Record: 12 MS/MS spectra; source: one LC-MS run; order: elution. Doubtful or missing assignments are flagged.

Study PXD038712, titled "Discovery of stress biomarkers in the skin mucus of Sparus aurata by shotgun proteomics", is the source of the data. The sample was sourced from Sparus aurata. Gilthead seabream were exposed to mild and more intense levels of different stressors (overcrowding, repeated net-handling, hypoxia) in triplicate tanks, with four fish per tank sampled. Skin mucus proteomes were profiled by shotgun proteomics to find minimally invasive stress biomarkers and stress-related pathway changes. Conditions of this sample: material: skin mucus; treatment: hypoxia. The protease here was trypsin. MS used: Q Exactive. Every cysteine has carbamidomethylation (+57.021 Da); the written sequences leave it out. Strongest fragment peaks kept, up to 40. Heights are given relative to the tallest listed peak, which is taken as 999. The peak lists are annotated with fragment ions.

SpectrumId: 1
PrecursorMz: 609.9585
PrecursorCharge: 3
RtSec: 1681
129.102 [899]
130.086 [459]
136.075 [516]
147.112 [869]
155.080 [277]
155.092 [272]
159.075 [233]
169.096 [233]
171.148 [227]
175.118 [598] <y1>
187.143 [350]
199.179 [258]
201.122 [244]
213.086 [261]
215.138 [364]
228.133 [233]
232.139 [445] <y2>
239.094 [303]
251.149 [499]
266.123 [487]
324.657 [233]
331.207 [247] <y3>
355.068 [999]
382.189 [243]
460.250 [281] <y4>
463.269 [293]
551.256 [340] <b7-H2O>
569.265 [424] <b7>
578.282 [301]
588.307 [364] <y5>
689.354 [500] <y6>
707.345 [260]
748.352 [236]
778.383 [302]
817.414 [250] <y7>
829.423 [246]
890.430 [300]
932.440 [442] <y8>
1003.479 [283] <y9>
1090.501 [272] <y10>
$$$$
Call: QAGSPAGPASADQTQEVGR via the M+1 peak - near certain, 99%

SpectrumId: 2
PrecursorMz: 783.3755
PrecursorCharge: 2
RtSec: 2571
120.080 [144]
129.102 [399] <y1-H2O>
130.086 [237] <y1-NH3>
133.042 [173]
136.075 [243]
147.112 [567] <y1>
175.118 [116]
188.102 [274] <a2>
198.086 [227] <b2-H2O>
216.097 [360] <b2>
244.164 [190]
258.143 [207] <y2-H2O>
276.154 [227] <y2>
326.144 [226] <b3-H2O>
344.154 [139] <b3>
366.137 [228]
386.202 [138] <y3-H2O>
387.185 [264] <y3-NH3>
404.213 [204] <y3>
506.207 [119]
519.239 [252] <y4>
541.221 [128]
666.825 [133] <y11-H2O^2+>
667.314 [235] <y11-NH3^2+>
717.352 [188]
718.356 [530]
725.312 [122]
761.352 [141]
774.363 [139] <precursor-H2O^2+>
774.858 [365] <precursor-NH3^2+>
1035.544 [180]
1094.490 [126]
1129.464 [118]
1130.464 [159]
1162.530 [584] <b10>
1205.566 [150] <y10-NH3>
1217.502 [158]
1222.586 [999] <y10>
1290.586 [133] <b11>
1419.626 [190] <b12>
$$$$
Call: NTQPTQEIIDQEK plus a sodium ion in place of a proton (+21.982 Da), site not determined - very likely, 90%

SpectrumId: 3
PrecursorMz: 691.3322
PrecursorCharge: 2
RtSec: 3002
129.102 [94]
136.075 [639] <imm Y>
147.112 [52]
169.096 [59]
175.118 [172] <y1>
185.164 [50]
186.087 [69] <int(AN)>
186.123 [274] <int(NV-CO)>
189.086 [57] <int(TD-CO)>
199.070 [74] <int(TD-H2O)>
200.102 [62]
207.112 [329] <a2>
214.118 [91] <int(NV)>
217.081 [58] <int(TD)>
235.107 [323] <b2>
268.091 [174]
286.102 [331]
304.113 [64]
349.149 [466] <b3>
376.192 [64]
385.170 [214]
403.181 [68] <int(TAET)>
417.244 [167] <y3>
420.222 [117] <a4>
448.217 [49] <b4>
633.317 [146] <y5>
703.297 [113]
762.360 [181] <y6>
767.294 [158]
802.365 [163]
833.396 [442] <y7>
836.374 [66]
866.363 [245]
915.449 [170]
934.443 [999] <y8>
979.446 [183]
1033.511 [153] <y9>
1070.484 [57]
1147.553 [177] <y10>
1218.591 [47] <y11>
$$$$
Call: YANVTAETDLER - likely, 75%; alternatively anything else - long shot, 25%

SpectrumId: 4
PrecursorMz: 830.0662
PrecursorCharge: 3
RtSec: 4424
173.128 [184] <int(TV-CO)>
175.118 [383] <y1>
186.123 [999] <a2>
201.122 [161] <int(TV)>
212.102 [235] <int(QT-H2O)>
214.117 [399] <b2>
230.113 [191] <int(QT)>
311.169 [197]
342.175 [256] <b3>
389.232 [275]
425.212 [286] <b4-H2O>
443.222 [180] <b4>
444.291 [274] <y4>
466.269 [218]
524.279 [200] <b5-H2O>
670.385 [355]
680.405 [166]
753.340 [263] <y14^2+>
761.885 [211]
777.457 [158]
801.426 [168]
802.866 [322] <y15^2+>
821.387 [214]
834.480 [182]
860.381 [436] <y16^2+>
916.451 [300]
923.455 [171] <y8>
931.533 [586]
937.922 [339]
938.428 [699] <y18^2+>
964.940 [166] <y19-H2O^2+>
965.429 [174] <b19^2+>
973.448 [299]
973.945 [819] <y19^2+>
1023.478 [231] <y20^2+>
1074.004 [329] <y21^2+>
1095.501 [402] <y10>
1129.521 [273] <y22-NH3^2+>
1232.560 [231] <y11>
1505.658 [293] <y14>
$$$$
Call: NVQTVAGVDVGTN[+0.9840]HGDYSNDVVAR - very likely, 95%

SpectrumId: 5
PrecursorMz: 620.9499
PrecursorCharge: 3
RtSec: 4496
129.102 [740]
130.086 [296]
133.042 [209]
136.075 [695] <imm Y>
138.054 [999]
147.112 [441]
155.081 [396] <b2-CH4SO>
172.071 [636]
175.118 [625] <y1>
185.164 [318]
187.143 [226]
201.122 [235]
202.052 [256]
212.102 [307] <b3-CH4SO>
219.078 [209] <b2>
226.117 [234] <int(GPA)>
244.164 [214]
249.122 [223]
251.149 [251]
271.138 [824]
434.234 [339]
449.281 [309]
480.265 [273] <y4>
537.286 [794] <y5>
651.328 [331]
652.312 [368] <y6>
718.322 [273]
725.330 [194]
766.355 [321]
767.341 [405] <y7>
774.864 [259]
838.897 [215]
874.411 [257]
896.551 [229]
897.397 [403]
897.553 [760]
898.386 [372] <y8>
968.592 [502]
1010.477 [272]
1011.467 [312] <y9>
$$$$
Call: AM[+15.9949]GPNYSIIMDN[+0.9840]GPAHR - very likely, 85%; alternatively AM[+15.9949]GPN[+0.9840]YSIIMDNGPAHR - long shot, 5%
The site of the modification is ambiguous.

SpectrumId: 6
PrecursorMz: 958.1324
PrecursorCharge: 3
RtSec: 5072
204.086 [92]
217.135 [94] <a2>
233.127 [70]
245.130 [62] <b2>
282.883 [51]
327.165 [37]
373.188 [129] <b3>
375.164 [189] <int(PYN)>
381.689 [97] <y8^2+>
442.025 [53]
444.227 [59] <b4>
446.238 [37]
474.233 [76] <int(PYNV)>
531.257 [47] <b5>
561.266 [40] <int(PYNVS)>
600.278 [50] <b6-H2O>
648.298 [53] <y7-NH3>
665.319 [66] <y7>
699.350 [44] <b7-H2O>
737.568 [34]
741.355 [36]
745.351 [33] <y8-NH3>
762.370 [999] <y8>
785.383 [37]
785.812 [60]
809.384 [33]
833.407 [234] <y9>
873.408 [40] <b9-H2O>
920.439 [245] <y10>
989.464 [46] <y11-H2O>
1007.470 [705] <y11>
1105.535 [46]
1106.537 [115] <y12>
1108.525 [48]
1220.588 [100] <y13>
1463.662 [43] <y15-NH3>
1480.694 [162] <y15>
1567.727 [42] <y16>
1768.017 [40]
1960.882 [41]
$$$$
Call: MLQASSVSSRGISSPYNVSSAPGSTTGSR via the M+1 peak - very likely, 90%

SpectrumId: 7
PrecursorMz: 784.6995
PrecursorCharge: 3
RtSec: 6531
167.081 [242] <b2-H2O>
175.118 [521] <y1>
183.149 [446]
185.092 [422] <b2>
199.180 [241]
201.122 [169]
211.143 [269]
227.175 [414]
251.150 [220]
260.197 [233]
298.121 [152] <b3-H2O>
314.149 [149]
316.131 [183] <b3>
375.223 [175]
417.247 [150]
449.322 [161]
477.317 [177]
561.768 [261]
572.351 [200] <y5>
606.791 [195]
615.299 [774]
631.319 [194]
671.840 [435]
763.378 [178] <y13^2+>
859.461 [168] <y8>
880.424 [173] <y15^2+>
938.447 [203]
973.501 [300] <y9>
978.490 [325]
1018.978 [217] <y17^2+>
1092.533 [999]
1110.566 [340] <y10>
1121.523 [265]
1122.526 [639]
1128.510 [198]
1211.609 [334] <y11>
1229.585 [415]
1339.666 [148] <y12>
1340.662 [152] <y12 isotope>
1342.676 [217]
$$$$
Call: PSMYNSFWQTHNSAEGVLQR - near certain, 99%

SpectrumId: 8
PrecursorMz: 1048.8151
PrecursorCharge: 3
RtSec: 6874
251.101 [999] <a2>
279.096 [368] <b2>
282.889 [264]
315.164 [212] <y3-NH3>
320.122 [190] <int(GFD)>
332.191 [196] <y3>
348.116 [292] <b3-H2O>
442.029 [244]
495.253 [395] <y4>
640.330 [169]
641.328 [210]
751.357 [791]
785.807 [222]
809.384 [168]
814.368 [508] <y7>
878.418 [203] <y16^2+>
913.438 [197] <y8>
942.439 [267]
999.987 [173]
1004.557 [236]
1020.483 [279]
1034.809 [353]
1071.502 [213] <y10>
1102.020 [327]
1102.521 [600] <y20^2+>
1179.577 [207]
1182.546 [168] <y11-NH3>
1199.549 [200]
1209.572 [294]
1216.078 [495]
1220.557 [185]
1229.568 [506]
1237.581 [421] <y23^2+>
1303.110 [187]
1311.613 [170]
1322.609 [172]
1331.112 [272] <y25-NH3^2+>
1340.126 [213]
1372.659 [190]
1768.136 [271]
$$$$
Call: DYSTGFGGRYGVQ[+0.9840]ADRVDQSAVGFDYQGK - likely, 65%; alternatively DYSTGFGGRYGVQADRVDQSAVGFDYQGK via the M+1 peak - long shot, 20%; alternatively DYSTGFGGRYGVQADRVDQ[+0.9840]SAVGFDYQGK - long shot, 5%
The extra dalton could be deamidation or an isotope peak.

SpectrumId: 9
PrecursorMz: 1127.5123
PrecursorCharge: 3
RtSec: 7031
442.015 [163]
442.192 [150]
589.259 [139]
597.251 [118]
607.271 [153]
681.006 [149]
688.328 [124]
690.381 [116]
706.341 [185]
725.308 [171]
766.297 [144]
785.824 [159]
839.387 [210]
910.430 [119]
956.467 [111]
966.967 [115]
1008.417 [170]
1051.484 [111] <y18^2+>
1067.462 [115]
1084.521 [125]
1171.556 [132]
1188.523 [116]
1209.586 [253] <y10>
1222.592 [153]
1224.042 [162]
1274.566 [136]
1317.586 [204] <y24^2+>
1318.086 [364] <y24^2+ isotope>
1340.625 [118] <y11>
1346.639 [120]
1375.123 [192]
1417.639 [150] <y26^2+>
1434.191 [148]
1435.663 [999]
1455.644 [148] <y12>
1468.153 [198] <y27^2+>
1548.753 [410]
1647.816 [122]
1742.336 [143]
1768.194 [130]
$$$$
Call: AGSASATSLSTAASDVTMESVDMPLHEQEVSDR via the M+1 peak - toss-up, 60%; alternatively anything else - toss-up, 40%

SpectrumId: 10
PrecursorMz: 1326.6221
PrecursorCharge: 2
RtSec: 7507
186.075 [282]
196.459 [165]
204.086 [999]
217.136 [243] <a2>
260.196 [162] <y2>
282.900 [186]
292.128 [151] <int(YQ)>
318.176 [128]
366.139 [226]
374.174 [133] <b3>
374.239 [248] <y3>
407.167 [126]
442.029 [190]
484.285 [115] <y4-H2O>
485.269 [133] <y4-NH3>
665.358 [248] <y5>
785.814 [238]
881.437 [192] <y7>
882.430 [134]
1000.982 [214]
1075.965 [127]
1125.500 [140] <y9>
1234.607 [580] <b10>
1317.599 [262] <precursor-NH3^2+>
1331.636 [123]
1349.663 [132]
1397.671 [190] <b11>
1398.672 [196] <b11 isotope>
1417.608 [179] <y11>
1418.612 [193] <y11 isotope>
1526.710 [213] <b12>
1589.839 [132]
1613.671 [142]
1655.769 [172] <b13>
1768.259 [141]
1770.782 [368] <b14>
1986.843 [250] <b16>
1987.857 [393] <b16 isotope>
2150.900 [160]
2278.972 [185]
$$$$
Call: MIEYDIDRVVYEEDSEYQNIK via the M+1 peak - very likely, 90%

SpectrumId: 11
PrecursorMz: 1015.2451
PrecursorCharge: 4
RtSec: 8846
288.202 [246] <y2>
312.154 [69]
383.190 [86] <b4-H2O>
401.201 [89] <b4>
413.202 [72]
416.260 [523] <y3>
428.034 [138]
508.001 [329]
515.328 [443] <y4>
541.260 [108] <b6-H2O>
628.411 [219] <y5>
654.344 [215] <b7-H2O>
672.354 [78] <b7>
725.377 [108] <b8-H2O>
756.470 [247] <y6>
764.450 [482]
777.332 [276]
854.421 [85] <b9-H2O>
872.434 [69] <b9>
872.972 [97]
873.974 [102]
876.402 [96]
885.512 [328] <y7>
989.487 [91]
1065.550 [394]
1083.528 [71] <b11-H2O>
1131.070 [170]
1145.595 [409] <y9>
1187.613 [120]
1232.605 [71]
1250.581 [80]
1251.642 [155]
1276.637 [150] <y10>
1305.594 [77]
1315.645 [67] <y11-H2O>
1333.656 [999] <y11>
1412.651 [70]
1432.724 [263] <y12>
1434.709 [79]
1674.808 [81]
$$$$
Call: ASLEGTLAETQNR[+0.9840]YGMQLAGYQNQVGMMEEQLVQLR - long shot, 25%; alternatively ASLEGTLAETQNRYGMQLAGYQNQVGMMEEQLVQLR via the M+1 peak - long shot, 15%; alternatively anything else - toss-up, 60%
The extra dalton could be deamidation or an isotope peak.

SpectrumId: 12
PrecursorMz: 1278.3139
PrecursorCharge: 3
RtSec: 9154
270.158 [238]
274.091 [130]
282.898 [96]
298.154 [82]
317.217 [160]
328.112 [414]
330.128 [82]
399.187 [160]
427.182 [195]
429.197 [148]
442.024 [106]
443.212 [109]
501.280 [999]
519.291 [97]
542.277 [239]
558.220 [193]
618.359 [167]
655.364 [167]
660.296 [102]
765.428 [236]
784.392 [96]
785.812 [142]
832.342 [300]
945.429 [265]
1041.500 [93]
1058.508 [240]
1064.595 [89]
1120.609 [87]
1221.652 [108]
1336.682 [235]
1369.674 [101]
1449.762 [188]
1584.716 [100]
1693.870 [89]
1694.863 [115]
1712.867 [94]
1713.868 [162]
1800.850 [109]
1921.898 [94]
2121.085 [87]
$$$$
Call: unknown